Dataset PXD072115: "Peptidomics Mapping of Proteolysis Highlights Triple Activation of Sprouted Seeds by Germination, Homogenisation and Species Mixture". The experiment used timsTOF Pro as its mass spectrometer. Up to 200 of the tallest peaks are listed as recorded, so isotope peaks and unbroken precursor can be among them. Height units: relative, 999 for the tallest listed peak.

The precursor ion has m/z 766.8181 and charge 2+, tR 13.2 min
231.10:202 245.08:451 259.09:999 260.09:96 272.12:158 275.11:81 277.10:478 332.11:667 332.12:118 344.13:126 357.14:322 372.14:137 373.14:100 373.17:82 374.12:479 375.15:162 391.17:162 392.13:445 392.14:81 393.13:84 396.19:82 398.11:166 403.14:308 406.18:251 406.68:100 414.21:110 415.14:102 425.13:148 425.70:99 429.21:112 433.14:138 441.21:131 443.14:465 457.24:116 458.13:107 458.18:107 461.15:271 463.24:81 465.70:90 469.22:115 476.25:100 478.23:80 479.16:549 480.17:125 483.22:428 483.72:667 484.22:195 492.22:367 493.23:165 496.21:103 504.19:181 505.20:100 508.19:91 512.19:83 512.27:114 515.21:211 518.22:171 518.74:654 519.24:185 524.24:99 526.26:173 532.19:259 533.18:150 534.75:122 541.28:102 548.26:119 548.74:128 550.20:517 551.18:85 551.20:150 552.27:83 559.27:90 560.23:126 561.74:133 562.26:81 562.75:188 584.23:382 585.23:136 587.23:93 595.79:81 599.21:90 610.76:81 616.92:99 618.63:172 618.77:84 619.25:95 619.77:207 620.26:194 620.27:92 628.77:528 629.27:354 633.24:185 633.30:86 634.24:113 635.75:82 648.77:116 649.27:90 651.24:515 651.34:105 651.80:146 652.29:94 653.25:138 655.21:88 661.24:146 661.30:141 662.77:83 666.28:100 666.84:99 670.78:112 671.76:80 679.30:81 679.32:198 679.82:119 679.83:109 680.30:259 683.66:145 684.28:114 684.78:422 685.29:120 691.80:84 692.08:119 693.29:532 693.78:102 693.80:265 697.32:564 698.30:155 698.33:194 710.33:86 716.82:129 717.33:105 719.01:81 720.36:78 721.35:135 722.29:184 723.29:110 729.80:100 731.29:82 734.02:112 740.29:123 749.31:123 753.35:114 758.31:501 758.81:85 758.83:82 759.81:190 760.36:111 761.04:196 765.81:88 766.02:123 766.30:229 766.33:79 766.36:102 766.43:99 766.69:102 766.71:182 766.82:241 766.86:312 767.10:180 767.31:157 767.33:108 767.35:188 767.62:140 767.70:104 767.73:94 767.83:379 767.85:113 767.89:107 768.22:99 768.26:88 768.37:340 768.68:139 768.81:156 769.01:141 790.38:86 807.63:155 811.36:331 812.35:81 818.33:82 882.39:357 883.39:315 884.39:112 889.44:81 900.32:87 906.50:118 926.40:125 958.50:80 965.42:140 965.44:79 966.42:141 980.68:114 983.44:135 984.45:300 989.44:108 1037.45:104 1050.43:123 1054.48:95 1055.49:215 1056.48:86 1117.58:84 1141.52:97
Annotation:
- y2, 277.10
- y3, 392.13
- y4, 479.16
- y5, 550.20
- y6, 651.24
- y7, 722.29
- b5, 584.23
- b6, 697.32
- b7, 811.36
- b7^2, 406.18
- b8, 882.39
- b9, 983.44
- b9^2, 492.22
- b10, 1054.48
- b11, 1141.52
- b12^2, 628.77
- b13^2, 693.29
- y2-H2O, 259.09
- y3-H2O, 374.12
- y4-H2O, 461.15
- y5-H2O, 532.19
- y6-H2O, 633.24
- b6-H2O, 679.30
- b9-H2O, 965.42
- b9-NH3, 966.42
- b9-H2O^2, 483.22
- b9-NH3^2, 483.72
- b10-NH3, 1037.45
- b10-H2O^2, 518.74
- b11-H2O^2, 562.26
- b11-NH3^2, 562.75
- b12-H2O^2, 619.77
- b12-NH3^2, 620.26
- b13-NH3^2, 684.78
- precursor-NH3^2, 758.31
- precursor^2, 766.82
- int TE, 231.10
- int SDE, 332.11
- int TASD, 375.15
- int ASDE, 403.14
- y2-H2O iso1, 260.09
- y3 iso1, 393.13
- b7^2 iso1, 406.68
- y4 iso1, 480.17
- b9-NH3^2 iso1, 484.22
- b10-H2O^2 iso1, 519.24
- y5 iso1, 551.20
- b5 iso1, 585.23
- b12-H2O^2 iso1, 620.27
- b12^2 iso1, 629.27
- y6-H2O iso1, 634.24
- b13-NH3^2 iso1, 685.29
- b13^2 iso1, 693.80
- y7 iso1, 723.29
- precursor-NH3^2 iso1, 758.81
- b8 iso1, 883.39
- b8 iso2, 884.39
Suggested sequence: TTEHDLNATASDEE
How sure: confident
PTMs: none
Molecular formula: C60H93N17O30
Calculated mass: 1531.6274 Da
Mass error: -3.8 ppm
Matched intensity: 47%
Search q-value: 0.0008
Species: Cicer arietinum
Specificity: one end was not made by the enzyme